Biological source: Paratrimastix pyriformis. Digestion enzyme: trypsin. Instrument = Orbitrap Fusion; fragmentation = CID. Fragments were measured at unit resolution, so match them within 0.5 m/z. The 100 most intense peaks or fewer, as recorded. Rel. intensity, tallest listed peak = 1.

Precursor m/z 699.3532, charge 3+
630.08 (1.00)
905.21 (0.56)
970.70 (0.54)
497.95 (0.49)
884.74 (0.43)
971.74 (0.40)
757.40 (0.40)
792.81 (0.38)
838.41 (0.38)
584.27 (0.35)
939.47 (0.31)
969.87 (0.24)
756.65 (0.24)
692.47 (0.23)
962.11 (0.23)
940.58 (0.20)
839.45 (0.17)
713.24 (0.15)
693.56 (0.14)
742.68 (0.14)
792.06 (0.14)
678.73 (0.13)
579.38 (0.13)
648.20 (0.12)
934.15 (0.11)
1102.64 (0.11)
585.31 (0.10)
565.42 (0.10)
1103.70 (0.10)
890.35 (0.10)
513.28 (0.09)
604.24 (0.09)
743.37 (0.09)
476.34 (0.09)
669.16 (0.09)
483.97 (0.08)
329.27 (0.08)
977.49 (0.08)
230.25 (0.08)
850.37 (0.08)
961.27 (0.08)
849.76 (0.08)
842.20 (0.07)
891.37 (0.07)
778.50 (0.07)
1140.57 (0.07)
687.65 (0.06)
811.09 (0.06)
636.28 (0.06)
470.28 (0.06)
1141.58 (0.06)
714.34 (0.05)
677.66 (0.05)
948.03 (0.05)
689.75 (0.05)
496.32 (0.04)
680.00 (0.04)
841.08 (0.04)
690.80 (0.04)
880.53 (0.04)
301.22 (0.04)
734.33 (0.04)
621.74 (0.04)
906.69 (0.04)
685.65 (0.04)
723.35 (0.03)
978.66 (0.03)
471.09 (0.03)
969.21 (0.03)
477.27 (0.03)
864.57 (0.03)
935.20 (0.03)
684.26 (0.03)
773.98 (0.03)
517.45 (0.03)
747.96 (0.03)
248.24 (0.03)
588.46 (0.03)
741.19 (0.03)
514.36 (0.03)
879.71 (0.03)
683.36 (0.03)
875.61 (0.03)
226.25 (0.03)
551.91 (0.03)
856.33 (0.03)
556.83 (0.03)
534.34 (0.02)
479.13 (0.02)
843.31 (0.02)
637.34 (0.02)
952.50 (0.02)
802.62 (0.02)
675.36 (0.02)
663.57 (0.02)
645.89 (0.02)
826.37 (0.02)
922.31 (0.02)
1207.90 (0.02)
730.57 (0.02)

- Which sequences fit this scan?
  (tmt)-VFC(cam)SDRYPEEAPQLR
Probability: 0.99

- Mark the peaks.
  301.22 (a1+); 329.27 (b1+); 470.28 (y8++); 476.34 (b2+); 477.27 (b2+ 13C); 497.95 (b6++); 513.28 (y4+); 514.36 (y4+ 13C); 551.91 (y9++); 579.38 (b7++); 584.27 (y5+); 585.31 (y5+ 13C); 630.08 (y10++); 636.28 (b3+); 637.34 (b3+ 13C); 692.47 (b9++); 713.24 (y6+); 714.34 (y6+ 13C); 723.35 (b4+); 756.65 (b10++); 792.81 (b11++); 838.41 (b5+); 839.45 (b5+ 13C); 884.74 (y14++); 905.21 (b13++); 939.47 (y8+); 940.58 (y8+ 13C); 977.49 (b6-NH3+); 978.66 (b6-NH3+ 13C); 1102.64 (y9+)

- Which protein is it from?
  Ubiquitin-conjugating enzyme (PAPYR_10118, A0ABQ8UAI9), residues 63 to 77.

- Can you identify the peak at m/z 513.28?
  m/z 513.28 is y4+: the last 4 residues (PQLR), charge 1+.

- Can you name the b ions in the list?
  b1, b2, b3, b4, b5, b6, b7, b9, b10, b11 and b13.

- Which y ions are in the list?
  y4, y5, y6, y8, y9, y10 and y14.